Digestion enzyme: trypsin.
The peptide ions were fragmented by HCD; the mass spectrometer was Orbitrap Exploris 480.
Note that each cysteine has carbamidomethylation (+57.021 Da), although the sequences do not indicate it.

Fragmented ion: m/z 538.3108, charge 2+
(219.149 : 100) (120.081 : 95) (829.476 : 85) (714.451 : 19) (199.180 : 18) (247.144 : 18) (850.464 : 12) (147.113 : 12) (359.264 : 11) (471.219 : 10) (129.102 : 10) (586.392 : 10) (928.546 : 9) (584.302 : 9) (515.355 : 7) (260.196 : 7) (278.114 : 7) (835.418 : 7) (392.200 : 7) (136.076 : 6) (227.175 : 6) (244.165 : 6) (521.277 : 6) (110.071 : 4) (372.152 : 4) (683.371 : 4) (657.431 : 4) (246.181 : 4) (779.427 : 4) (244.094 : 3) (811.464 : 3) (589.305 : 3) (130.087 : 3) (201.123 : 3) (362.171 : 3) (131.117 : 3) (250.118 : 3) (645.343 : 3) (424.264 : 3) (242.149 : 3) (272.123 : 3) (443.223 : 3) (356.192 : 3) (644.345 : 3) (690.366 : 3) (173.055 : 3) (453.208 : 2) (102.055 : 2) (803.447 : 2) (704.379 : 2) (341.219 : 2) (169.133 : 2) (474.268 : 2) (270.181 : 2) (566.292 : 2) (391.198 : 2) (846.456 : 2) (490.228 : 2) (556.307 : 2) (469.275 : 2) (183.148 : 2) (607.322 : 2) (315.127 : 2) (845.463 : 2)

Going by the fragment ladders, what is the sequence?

Precursor neutral mass is 1074.607 Da (m/z 538.3108, charge state 2+).

y series, reading in from the C-terminus, initial value water plus a proton (19.018):
y1 147.113: +128.095 = K
y2 246.181: +99.068 = V
y3 359.264: +113.083 = L/I
y? 515.355: +156.091 = maybe R, or G + V; order not shown
y? 586.392: +71.037 = A
y? 657.431: +71.039 = A
y? 714.451: +57.020 = G
y? 829.476: +115.025 = D
y? 928.546: +99.070 = V
Spacing between the final y ion and MH+: 147.07 = F

The b ladder begins at 1.007 (a proton) and is read from the N-terminus:
b2 247.144: +246.137 = maybe F + V; order not shown
b3 362.171: +115.027 = D
b? 490.228: +128.057 = maybe Q, or A + G; order not shown

Reading, N- to C-terminus: FVDGAA<156.091>LVK (unresolved stretches are given as masses). Each L may be isoleucine.

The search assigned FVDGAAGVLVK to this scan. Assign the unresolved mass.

The gap of 156.091 is GV, calculated 156.090.
Whole peptide: calculated 1074.607 Da, measured 1074.607.

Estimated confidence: 99%
Fragment matches:
mz,ion
147.113,y1
246.181,y2
359.264,y3
515.355,y5
586.392,y6
657.431,y7
714.451,y8
829.476,y9
928.546,y10
247.144,b2
362.171,b3
490.228,b5
129.102,y1-H2O
130.087,y1-NH3
811.464,y9-H2O
219.149,a2
173.055,int. DG
244.094,int. DGA
270.181,int. GVL
272.123,int. VDG
315.127,int. DGAA
341.219,int. AGVL
120.081,immonium F